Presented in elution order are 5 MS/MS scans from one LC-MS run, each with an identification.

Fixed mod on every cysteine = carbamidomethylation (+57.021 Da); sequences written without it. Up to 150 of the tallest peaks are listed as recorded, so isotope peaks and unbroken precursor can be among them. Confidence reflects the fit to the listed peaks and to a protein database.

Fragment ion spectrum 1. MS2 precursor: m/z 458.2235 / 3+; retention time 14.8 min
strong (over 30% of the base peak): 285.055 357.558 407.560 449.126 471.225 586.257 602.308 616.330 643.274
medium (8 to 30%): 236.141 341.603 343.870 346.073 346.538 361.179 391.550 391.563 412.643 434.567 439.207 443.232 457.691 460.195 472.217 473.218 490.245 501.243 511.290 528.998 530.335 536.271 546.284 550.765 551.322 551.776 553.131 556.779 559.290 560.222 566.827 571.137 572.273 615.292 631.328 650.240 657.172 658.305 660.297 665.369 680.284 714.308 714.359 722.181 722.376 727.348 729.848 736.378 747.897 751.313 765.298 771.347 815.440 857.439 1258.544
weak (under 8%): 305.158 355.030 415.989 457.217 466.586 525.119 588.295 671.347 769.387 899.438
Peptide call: DRGAGEGQLQADR, 0.90
Elemental formula: C53H89N21O22
Error: -0.3 ppm
Source protein: Threonylcarbamoyl-AMP synthase (CCNA_03501, A0A0H3CDG1)
Location: 7-19
Order taken from the database: D1-E6, L9-Q10, A11-R13
Fragment matches:
361.18,y3
586.26,b6
643.27,b7
771.35,b8
471.23,y4-18
472.22,y4-17
769.39,y7-18
899.44,y8-17
439.21,b5-18

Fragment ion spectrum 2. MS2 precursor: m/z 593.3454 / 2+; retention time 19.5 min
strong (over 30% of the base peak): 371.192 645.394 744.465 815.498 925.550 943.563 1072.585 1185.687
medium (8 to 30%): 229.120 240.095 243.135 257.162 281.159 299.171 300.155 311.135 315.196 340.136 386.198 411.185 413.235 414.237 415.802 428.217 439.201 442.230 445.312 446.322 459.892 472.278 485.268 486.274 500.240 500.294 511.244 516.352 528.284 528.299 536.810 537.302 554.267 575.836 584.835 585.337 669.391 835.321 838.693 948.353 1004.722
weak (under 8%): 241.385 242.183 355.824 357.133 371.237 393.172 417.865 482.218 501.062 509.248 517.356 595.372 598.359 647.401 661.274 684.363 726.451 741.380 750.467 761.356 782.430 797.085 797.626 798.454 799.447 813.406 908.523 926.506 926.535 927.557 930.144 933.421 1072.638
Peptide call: LEQAVEAGKIK, 0.99
Elemental formula: C52H92N14O17
Error: -0.2 ppm
Source protein: Large ribosomal subunit protein uL15 (rplO, B8H4F3)
Location: 82-92
Order taken from the database: G8-K9, I10-K11
Fragment matches:
445.31,y4
516.35,y5
645.39,y6
744.47,y7
815.50,y8
943.56,y9
472.28,y9^2+
1072.59,y10
536.81,y10^2+
243.14,b2
371.19,b3
442.23,b4
741.38,b7
926.51,b9
726.45,y7-18
925.55,y9-18
926.54,y9-17
528.28,y10-17^2+
414.24,a4
584.84,p-17^2+
1185.69,p
229.12,VE internal
257.16,AGK internal
299.17,QAV internal
300.16,AVE internal
428.22,EQAV internal
517.36,y5 isotope
585.34,p-17^2+ isotope

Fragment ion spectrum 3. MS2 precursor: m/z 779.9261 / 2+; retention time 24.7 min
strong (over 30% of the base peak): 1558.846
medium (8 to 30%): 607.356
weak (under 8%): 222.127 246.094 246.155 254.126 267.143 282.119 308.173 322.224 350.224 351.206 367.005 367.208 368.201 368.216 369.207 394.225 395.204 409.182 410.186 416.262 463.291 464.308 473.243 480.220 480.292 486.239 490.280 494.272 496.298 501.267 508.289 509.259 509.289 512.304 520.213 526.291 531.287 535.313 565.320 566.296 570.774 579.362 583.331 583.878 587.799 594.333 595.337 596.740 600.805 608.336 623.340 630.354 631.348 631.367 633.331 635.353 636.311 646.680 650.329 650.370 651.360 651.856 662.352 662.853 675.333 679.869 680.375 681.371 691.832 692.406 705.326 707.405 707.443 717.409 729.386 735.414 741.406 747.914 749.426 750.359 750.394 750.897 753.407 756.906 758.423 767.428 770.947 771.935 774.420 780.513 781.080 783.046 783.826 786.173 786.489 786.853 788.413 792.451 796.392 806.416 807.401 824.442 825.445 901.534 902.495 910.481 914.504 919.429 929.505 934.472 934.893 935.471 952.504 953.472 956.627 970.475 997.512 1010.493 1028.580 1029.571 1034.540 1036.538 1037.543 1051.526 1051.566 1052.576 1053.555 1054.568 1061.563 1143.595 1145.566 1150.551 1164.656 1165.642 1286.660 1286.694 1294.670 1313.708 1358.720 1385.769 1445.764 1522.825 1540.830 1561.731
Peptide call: LSGHLVQGHVDGLAR, 0.99
Elemental formula: C67H111N23O20
Error: +0.0 ppm
Source protein: Riboflavin synthase (CCNA_00930, A0A0H3C6P4)
Location: 93-107
Order taken from the database: A14-R15
Fragment matches:
246.16,y2
416.26,y4
531.29,y5
630.35,y6
767.43,y7
824.44,y8
952.50,y9
1051.57,y10
526.29,y10^2+
1164.66,y11
651.36,y12^2+
1358.72,y13
679.87,y13^2+
1445.76,y14
395.20,b4
508.29,b5
607.36,b6
735.41,b7
792.45,b8
929.51,b9
1028.58,b10
1143.60,b11
600.81,b12^2+
1313.71,b13
750.39,y7-17
806.42,y8-18
807.40,y8-17
934.47,y9-18
1034.54,y10-17
490.28,b5-18
717.41,b7-18
774.42,b8-18
367.21,a4
480.29,a5
579.36,a6
1558.85,p
282.12,SGH internal
308.17,GHL internal
409.18,GHVD internal
509.29,b5 isotope
680.38,y13^2+ isotope
825.45,y8 isotope
935.47,y9-18 isotope
1052.58,y10 isotope

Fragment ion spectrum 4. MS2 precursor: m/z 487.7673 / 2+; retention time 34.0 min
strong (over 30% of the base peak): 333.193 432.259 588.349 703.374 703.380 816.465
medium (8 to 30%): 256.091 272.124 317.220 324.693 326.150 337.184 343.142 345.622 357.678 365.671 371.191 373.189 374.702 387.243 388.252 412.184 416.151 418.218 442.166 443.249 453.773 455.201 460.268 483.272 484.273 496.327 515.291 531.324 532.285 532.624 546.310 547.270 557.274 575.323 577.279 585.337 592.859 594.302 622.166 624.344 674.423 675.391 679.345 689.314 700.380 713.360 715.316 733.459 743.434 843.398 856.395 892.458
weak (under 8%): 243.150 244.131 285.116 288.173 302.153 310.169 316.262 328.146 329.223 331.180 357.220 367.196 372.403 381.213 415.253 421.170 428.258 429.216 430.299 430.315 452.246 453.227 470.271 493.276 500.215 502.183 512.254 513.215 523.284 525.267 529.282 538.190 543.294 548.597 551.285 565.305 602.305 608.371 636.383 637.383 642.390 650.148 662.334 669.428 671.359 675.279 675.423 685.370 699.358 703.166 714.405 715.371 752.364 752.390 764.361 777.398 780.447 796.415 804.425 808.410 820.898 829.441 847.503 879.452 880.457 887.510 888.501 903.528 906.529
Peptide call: SAIDGVVWK, 0.99
Elemental formula: C45H71N11O13
Error: -3.3 ppm
Source protein: Exodeoxyribonuclease 7 large subunit (xseA, B8GYM1)
Location: 60-68
Order taken from the database: W8-K9
Fragment matches:
333.19,y2
432.26,y3
531.32,y4
588.35,y5
703.38,y6
816.47,y7
887.51,y8
685.37,y6-18
525.27,b6-18
624.34,b7-18
272.12,DGV internal
371.19,DGVV internal

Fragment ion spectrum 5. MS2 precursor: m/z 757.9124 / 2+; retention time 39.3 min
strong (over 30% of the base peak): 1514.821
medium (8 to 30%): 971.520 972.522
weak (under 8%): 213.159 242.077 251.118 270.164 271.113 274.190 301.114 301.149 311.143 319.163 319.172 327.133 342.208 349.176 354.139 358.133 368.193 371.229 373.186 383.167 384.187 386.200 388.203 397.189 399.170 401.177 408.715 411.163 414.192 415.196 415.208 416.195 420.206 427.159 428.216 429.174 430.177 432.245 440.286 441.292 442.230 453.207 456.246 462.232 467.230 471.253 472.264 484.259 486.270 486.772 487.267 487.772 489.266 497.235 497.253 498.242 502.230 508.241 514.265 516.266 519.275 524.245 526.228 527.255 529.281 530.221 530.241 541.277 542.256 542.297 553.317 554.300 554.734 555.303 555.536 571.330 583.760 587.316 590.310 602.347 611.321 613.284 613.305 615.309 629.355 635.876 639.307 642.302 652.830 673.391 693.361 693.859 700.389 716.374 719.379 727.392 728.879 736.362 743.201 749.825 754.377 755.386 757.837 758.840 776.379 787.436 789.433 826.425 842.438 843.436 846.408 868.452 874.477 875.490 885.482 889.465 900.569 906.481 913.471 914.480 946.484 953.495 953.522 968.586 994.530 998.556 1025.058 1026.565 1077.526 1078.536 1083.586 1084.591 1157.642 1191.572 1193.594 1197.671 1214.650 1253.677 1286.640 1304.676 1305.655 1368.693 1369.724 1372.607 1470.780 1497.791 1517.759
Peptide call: RTDELLNALGLGDK, 0.90
Elemental formula: C64H111N19O23
Error: +0.1 ppm
Source protein: ABC transporter ATP-binding protein (CCNA_00188, A0A0H3C4N4)
Location: 122-135
Order taken from the database: R1-D3
Fragment matches:
319.16,y3
432.25,y4
489.27,y5
602.35,y6
673.39,y7
787.44,y8
373.19,b3
502.23,b4
615.31,b5
842.44,b7
913.47,b8
1026.57,b9
1083.59,b10
542.30,b10^2+
1253.68,b12
1368.69,b13
301.15,y3-18
471.25,y5-18
587.32,a5
885.48,a8
1514.82,p
843.44,b7 isotope
914.48,b8 isotope
Apparently also in the isolation window: IVLNMGIGEAVADSK (2+), giving b2 213.16, y4 420.21, b4 440.29, y5 519.28, b5 571.33, y8 776.38, y9 889.47, y10 946.48, y11 1077.53, y12 1191.57

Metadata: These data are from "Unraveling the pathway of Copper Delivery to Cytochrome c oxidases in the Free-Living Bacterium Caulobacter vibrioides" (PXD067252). The origin of the sample is Caulobacter vibrioides NA1000. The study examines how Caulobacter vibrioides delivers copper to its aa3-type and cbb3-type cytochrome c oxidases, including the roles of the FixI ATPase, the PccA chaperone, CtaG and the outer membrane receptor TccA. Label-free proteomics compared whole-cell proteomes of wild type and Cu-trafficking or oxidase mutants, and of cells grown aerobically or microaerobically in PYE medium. Sample details: strain: NA1000; material: whole cells. Protein digestion was performed with trypsin. Measurements were performed with timsTOF Pro as the instrument.